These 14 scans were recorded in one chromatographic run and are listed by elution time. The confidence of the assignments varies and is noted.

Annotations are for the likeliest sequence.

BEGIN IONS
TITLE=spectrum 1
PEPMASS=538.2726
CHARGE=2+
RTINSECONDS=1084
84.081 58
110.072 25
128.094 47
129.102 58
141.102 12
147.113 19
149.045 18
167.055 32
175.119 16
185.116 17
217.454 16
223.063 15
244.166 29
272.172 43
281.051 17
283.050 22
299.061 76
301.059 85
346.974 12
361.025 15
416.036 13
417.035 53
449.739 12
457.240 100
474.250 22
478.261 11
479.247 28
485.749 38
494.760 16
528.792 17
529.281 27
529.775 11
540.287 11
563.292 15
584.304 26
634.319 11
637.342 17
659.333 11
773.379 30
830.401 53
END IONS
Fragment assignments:
y1+ 147.113
y5+ 563.292
y6+ 634.319
y9++ 494.760
y1-H2O+ 129.102
y9-H2O++ 485.749
precursor-H2O++ 529.281
immonium K-NH3 84.081
Best candidate: SPEKAPMTSK
Estimated probability: 0.50

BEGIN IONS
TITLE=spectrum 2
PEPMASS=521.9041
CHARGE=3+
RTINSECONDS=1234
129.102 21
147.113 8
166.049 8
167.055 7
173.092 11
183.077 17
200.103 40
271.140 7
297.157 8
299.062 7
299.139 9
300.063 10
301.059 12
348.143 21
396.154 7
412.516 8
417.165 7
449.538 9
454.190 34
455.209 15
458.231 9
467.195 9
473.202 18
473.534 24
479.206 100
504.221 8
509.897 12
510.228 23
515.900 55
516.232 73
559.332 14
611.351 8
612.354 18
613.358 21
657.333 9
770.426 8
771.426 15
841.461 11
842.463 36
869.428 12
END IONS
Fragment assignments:
y1+ 147.113
y5+ 559.332
y11+++ 455.209
y1-H2O+ 129.102
y6-NH3++ 348.143
b2-H2O+ 183.077
a2+ 173.092
precursor-H2O+++ 515.900
precursor-NH3+++ 516.232
Best candidate: AEQFYRGDAQGRK and a calcium ion in place of two protons (+37.947 Da), position not fixed by the fragments
Estimated probability: 0.30

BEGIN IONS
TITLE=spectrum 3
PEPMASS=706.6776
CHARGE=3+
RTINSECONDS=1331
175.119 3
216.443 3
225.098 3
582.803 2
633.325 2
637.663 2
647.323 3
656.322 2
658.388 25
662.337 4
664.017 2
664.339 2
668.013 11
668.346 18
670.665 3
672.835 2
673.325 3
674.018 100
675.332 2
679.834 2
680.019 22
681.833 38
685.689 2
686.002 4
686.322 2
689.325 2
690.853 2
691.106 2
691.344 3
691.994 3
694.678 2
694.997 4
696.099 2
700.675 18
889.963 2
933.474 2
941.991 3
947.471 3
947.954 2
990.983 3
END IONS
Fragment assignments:
y1+ 175.119
y6+ 658.388
y17++ 947.471
y18++ 990.983
b2+ 225.098
b11++ 582.803
b12++ 647.323
y18-H3PO4++ 941.991
b6-NH3+ 662.337
b13-H3PO4++ 681.833
precursor-H3PO4+++ 674.018
precursor-H2O+++ 700.675
Best candidate: HSAVQRQGSGRES(+79.97)PSLVSR
Estimated probability: 0.90
Mods: phosphorylation on S13; Formula: C82H141N32O32P; Calculated mass: 2117.0127 Da; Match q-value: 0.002; Species: Mus musculus

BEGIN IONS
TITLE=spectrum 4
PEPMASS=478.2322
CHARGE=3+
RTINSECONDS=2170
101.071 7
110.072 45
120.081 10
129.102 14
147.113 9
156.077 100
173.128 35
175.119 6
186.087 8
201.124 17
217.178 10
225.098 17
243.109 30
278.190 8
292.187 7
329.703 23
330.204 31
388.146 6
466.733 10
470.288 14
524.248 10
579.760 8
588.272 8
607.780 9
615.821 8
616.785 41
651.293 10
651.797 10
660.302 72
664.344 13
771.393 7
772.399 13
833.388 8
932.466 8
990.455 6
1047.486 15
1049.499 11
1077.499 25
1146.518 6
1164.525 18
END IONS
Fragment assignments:
y1+ 156.077
y2+ 243.109
y7+ 833.388
y8+ 932.466
y8++ 466.733
y9+ 1047.486
y9++ 524.248
y10++ 588.272
y11++ 616.785
y12++ 660.302
b2+ 201.124
y2-H2O+ 225.098
y10-NH3++ 579.760
y11-H2O++ 607.780
y12-H2O++ 651.293
a2+ 173.128
internal GQ 186.087
internal SGQD 388.146
immonium Q 101.071
immonium H 110.072
immonium F 120.081
y12-H2O++ isotope 651.797
Best candidate: LSGQDVERGTFSH
Estimated probability: 0.99
Mods: none; Formula: C60H93N19O22; Calculated mass: 1431.6743 Da; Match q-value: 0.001

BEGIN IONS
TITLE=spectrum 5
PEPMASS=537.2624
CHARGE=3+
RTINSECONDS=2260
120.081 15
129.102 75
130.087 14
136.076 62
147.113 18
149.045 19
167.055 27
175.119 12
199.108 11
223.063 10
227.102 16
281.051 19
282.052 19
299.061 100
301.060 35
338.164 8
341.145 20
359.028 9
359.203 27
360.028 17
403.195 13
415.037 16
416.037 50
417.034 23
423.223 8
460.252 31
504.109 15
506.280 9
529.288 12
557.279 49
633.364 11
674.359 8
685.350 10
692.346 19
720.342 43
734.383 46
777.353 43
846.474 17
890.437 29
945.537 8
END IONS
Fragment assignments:
y1+ 175.119
y3+ 359.203
y4+ 460.252
y7+ 777.353
y8+ 890.437
b5+ 557.279
b6+ 720.342
a5+ 529.288
a6+ 692.346
immonium Y 136.076
Best candidate: RQTNGYLN(-17.03)GYTPSR
Estimated probability: 0.40

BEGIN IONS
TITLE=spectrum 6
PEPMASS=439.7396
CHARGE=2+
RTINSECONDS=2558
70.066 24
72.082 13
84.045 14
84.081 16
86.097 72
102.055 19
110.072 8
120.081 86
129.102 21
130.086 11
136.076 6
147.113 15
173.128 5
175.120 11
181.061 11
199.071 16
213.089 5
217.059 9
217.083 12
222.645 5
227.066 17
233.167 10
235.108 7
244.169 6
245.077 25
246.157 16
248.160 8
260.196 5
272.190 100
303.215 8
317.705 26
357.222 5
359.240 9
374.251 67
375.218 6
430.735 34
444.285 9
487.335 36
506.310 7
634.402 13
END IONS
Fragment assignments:
y1+ 147.113
y2+ 303.215
y3+ 374.251
y4+ 487.335
y4++ 244.169
y5+ 634.402
y5++ 317.705
y6++ 375.218
b2+ 245.077
y1-H2O+ 129.102
y1-NH3+ 130.086
y3-NH3+ 357.222
b2-H2O+ 227.066
a1+ 102.055
a2+ 217.083
precursor-H2O++ 430.735
immonium E-H2O 84.045
immonium K-NH3 84.081
immonium L/I 86.097
immonium F 120.081
Best candidate: EDFLARK
Estimated probability: 0.99
Mods: none; Formula: C39H63N11O12; Calculated mass: 877.4658 Da; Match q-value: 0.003; Species: Mus musculus

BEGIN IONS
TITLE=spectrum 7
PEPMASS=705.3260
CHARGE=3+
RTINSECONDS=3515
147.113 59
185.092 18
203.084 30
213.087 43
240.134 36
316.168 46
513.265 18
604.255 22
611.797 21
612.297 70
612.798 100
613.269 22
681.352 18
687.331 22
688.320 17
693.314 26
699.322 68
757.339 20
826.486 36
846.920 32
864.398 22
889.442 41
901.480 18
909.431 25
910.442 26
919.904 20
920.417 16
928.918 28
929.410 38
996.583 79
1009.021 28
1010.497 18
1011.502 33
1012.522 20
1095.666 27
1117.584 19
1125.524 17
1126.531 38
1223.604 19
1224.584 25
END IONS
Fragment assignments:
y1+ 147.113
y9+ 889.442
y15++ 757.339
y17++ 864.398
y18++ 928.918
b11++ 613.269
y18-H2O++ 919.904
y18-NH3++ 920.417
b2-H2O+ 240.134
b3-H2O++ 185.092
b11-H2O++ 604.255
precursor-H2O+++ 699.322
Best candidate: EKEVDGLLTSDPMGSPVSSK + a calcium ion in place of two protons (+37.947 Da) (site open)
Estimated probability: 0.25

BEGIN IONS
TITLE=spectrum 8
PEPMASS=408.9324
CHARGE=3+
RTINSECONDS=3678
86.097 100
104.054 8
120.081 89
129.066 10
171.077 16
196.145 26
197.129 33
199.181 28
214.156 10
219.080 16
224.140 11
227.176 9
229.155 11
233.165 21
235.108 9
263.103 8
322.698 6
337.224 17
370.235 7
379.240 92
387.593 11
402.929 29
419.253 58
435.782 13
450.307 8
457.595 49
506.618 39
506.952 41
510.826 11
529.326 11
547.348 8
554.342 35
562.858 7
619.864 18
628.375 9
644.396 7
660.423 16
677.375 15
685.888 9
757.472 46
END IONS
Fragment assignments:
y2+ 229.155
y5+ 660.423
y6+ 757.472
y6++ 379.240
y7++ 435.782
b9++ 547.348
b2-H2O+ 224.140
b3-H2O+ 337.224
b4-H2O+ 450.307
a2+ 214.156
precursor-H2O+++ 402.929
internal IL-CO 199.181
internal IL 227.176
internal PFRK 529.326
immonium L/I 86.097
immonium F 120.081
Best candidate: QILLPFRKPL
Estimated probability: 0.99
Mods: none; Formula: C60H101N15O12; Calculated mass: 1223.7754 Da; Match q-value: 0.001

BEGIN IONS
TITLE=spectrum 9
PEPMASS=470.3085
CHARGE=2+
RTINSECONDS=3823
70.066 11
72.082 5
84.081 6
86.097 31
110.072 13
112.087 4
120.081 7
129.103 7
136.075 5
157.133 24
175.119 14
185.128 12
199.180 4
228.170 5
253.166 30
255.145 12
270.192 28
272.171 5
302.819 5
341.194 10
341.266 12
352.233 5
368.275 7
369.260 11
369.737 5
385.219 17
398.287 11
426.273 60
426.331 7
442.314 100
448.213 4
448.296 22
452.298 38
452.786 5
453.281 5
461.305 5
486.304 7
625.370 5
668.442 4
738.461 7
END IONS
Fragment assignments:
y1+ 175.119
y2+ 272.171
y4+ 486.304
b2+ 185.128
b6+ 668.442
y2-NH3+ 255.145
y6-NH3+ 738.461
y6-NH3++ 369.737
y7-NH3++ 426.273
a2+ 157.133
precursor-H2O++ 461.305
immonium P 70.066
immonium L/I 86.097
immonium R-NH3 112.087
Best candidate: ALLRLTPR
Estimated probability: 0.95
Mods: none; Formula: C42H78N14O10; Calculated mass: 938.6025 Da; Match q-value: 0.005; Species: Mus musculus

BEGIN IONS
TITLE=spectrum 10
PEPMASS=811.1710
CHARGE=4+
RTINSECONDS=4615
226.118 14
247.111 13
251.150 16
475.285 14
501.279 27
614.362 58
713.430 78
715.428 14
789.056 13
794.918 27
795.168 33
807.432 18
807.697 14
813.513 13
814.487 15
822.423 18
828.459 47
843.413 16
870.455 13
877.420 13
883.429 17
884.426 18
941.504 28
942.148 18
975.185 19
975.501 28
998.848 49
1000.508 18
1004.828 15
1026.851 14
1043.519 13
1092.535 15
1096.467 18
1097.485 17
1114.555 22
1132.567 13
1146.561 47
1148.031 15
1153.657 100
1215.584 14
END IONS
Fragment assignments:
y5+ 501.279
y6+ 614.362
y7+ 713.430
y9++ 475.285
y26+++ 941.504
y27+++ 975.185
y28+++ 998.848
b2+ 247.111
b21++ 1146.561
b23+++ 843.413
b12-H2O+ 1215.584
precursor-CH4SO++++ 794.918
precursor-CH4SO++++ isotope 795.168
Best candidate: VM(+15.99)ATTGGTNLRDDIMRLDDTVHVVIATPGR isolated at M+1
Estimated probability: 0.55
Alternative assignments: VMATTGGTNLRDDIM(+15.99)RLDDTVHVVIATPGR isolated at M+1 (0.05)

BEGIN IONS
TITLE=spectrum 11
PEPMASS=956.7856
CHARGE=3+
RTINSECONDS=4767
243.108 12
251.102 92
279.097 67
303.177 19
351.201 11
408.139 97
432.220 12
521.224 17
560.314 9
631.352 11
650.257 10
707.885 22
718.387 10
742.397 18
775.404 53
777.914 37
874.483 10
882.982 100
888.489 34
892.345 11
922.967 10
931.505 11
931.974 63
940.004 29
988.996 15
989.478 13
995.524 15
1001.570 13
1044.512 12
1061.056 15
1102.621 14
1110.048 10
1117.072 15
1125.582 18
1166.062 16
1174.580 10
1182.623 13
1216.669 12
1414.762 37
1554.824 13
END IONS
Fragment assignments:
y2+ 303.177
y3+ 432.220
y4+ 560.314
y5+ 631.352
y6+ 718.387
y7+ 775.404
y8+ 888.489
y9+ 1001.570
y10+ 1102.621
y11+ 1216.669
y13+ 1414.762
y13++ 707.885
y17++ 931.974
y18++ 988.996
y20++ 1110.048
b2+ 279.097
b3+ 408.139
b4+ 521.224
y14-H3PO4++ 742.397
y15-H3PO4+ 1554.824
y15-H3PO4++ 777.914
y17-H3PO4++ 882.982
y17-H2O++ 922.967
y18-H3PO4++ 940.004
y19-NH3++ 1044.512
y20-H3PO4++ 1061.056
y21-H3PO4++ 1125.582
y21-NH3++ 1166.062
a2+ 251.102
internal NQ 243.108
Best candidate: DYEIENQNPLAS(+79.97)PTNTLLGSAKEQR
Estimated probability: 0.99
Mods: phosphorylation on S12; Formula: C118H191N34O47P; Calculated mass: 2867.3338 Da; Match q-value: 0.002; Species: Mus musculus

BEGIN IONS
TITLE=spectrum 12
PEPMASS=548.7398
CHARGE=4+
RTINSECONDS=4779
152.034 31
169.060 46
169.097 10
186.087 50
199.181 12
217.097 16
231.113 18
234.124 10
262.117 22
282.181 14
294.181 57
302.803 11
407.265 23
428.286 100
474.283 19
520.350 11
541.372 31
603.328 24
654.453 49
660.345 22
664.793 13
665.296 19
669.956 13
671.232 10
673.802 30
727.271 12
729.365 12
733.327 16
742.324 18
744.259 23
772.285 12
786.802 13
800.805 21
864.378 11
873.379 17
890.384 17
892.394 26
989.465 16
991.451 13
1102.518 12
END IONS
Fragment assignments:
y2+ 294.181
y3+ 407.265
y4+ 520.350
y11++ 673.802
y12++ 742.324
y14++ 873.379
b2+ 186.087
b13++ 772.285
y11-H2O++ 664.793
y12-H2O++ 733.327
y14-H2O++ 864.378
b2-NH3+ 169.060
y11-H2O++ isotope 665.296
Best candidate: GQFNFDHPDAFDNELIFK + a calcium ion in place of two protons (+37.947 Da) (site open)
Estimated probability: 0.40

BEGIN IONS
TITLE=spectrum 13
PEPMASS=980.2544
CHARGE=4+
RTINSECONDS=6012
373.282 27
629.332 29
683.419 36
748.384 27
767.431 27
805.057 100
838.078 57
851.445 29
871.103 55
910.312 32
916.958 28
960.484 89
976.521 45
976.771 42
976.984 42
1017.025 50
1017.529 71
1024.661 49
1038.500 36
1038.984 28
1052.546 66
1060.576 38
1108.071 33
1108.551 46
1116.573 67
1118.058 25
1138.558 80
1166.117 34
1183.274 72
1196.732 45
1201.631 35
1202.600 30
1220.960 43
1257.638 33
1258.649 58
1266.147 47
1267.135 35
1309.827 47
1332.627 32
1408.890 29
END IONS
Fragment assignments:
y6+ 767.431
y14++ 851.445
b7+ 683.419
b10+ 1060.576
b12+ 1258.649
Best candidate: SRGIGIVTFEQ(-17.03)SIEAVQAISM(+15.99)FNGQLLFDRPMHVK
Estimated probability: 0.25
Alternative assignments: SRGIGIVTFEQSIEAVQ(-17.03)AISM(+15.99)FNGQLLFDRPMHVK (0.10)

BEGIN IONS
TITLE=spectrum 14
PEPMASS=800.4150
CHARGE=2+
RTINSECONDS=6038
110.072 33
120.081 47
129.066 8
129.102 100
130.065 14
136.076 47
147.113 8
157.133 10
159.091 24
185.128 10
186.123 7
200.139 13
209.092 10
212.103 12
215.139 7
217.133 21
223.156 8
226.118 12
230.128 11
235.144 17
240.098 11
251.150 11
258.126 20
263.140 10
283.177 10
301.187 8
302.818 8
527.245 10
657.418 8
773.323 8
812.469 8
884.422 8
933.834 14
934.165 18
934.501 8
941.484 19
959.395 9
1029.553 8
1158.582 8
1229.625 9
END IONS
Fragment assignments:
y1+ 147.113
y9+ 1029.553
y10+ 1158.582
y11+ 1229.625
b2+ 258.126
y1-H2O+ 129.102
a2+ 230.128
immonium F 120.081
immonium Y 136.076
immonium W 159.091
Best candidate: WALAEYMAFGSLLK
Estimated probability: 0.80

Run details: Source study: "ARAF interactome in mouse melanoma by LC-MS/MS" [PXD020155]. The biological source of the sample is Mus musculus. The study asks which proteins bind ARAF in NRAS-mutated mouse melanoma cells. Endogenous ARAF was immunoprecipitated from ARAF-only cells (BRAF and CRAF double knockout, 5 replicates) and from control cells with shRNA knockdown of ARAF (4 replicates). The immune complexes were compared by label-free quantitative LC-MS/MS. The sample: strain: NRAS-mutated mouse melanoma cells; material: cultured melanoma cells; medium: HAM F-12 with 10% fetal bovine serum; extract: anti-ARAF immunoprecipitation, on-bead tryptic digest. enzyme=trypsin. Fragmentation: HCD; instrument: Q Exactive HF-X.